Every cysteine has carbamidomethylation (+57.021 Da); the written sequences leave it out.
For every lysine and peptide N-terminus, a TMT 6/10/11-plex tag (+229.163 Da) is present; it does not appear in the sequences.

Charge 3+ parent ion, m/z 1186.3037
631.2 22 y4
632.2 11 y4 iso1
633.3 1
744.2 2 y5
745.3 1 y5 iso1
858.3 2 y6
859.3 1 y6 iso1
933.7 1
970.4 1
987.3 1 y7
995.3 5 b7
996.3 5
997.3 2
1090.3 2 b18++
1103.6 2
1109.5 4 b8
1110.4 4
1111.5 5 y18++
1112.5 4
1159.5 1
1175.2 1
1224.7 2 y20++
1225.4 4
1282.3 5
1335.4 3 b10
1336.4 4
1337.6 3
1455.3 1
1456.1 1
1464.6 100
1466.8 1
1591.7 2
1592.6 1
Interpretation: VYGSFLVNPEPGYNVSLLYDLENLPASK [probable, 90%]
Chemical formula: C160[13C]8H256N34[15N]2O48 | Calculated mass: 3555.8907 Da | Precursor error: -0.4 ppm

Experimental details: Biological source: Mus musculus. The digesting enzyme was trypsin. The spectra were recorded with CID fragmentation. Fragments were measured at unit resolution, so match them within 0.5 m/z.